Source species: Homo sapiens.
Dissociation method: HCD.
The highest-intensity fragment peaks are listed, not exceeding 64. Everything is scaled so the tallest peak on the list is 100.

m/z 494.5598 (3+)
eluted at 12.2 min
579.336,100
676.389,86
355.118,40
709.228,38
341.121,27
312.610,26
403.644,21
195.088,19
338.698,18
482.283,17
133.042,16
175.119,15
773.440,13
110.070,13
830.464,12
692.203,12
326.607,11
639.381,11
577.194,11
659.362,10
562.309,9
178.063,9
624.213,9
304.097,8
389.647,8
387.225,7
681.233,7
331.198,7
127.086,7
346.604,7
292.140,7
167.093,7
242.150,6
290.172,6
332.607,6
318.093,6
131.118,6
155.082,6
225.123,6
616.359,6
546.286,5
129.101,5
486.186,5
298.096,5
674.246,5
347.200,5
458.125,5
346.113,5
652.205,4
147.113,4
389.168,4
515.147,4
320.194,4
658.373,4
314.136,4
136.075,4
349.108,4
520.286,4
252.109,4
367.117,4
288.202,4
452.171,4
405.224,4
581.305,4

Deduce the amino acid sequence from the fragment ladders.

The precursor's neutral mass is 1480.658 Da, given m/z 494.5598 and charge 3+.

y ions read from the C-terminal end; the starting point is water plus a proton (19.018):
y1 175.119: +156.101 = R
y2 288.202: +113.083 = L/I
y4 482.283: +194.081 = a gap that fits G + H (order open)
y5 579.336: +97.053 = P
y6 676.389: +97.053 = P
y7 773.440: +97.051 = P
y8 830.464: +57.024 = G
From: last y ion; to: whole peptide (MH+); difference: 651.20 = an open gap

b ions, from the N-terminus, starting at a proton (1.007):
b 458.125: +457.118 = an open gap
b 515.147: +57.022 = G
b 652.205: +137.058 = H
b 709.228: +57.023 = G

These singly charged ions give only part of the sequence: <457.118>GHGPPP<194.081>LR. Each L may be isoleucine.

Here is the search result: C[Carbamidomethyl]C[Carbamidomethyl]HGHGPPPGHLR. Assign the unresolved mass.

Gap 457.118 -> C[Carbamidomethyl]C[Carbamidomethyl]H (457.120)
Gap 194.081 -> GH (194.080)
Its calculated mass is 1480.656 Da, and the precursor gives 1480.658.

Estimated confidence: 99%
Peak labels: 110.070 is immonium H; 127.086 is int GP-CO; 133.042 is a1; 155.082 is int GP; 167.093 is int HG-CO; 175.119 is y1; 195.088 is int HG; 252.109 is int GHG; 288.202 is y2; 290.172 is y5 2+; 292.140 is int HGP; 298.096 is int C[Carbamidomethyl]H; 326.607 is b5 2+; 338.698 is y6 2+; 346.113 is b6-H2O 2+; 355.118 is b6 2+; 387.225 is y7 2+; 389.168 is int HGHG; 403.644 is b7 2+; 405.224 is int PGHL; 452.171 is b8 2+; 458.125 is b3; 482.283 is y4; 515.147 is b4; 562.309 is y5-NH3; 579.336 is y5; 581.305 is y11 2+; 624.213 is a5; 652.205 is b5; 659.362 is y6-NH3; 676.389 is y6; 681.233 is a6; 709.228 is b6; 773.440 is y7; 830.464 is y8